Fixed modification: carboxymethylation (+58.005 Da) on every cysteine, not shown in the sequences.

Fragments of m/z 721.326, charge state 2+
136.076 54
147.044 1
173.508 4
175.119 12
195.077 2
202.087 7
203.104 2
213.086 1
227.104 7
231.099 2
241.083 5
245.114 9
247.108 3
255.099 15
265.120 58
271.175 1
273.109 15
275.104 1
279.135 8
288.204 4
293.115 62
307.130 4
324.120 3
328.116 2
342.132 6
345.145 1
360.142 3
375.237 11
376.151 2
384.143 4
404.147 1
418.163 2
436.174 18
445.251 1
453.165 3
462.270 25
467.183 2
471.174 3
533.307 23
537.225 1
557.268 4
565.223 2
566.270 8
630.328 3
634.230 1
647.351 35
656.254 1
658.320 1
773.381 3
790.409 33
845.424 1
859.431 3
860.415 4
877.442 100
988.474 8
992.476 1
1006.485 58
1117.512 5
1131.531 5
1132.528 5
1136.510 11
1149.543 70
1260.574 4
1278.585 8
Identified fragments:
| m/z | ion |
|---|---|
| 175.119 | y(1)+ +R |
| 288.204 | y(2)+ +L |
| 375.237 | y(3)+ +S |
| 462.270 | y(4)+ +S |
| 533.307 | y(5)+ +A |
| 647.351 | y(6)+ +N |
| 790.409 | y(7)+ +E(+14.02) |
| 877.442 | y(8)+ +S |
| 1006.485 | y(9)+ +E |
| 1149.543 | y(10)+ +E(+14.02) |
| 1278.585 | y(11)+ +E |
| 293.115 | b(2)+ +YE |
| 436.174 | b(3)+ +E(+14.02) |
| 271.175 | y(2)-NH3+ |
| 630.328 | y(6)-NH3+ |
| 773.381 | y(7)-NH3+ |
| 859.431 | y(8)-H2O+ |
| 860.415 | y(8)-NH3+ |
| 988.474 | y(9)-H2O+ |
| 1131.531 | y(10)-H2O+ |
| 566.270 | y(10)-H2O++ |
| 1260.574 | y(11)-H2O+ |
| 275.104 | b(2)-H2O+ |
| 418.163 | b(3)-H2O+ |
| 265.120 | a(2)+ |
| 203.104 | int(SE(+14.02)-CO) |
| 213.086 | int(SE(+14.02)-H2O) |
| 231.099 | int(SE(+14.02)) |
| 245.114 | int(EE(+14.02)-CO) |
| 255.099 | int(EE(+14.02)-H2O) |
| 273.109 | int(EE(+14.02)) |
| 342.132 | int(E(+14.02)ES-H2O) |
| 360.142 | int(E(+14.02)ES) |
| 136.076 | Imm-Y |
| 1132.528 | y(10)-H2O+ isotope |
Candidate peptides:
#1 YEE(+14.02)ESE(+14.02)NASSLR [90%]
Calculated monoisotopic mass: 1440.6369 Da
Intensity explained: 88%
Cleavages seen: 11 of 11
From protein: Paramyosin (MEDL_24660, A0A8S3RM96)
Protein positions: 273-284
Protein's organism: Mytilus edulis
Neutral mass: 1440.637 Da

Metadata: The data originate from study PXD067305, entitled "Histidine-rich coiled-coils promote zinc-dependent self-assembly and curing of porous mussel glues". The sample material stems from Mytilus edulis. The proteins were cleaved with trypsin. Source instrument: Orbitrap Fusion.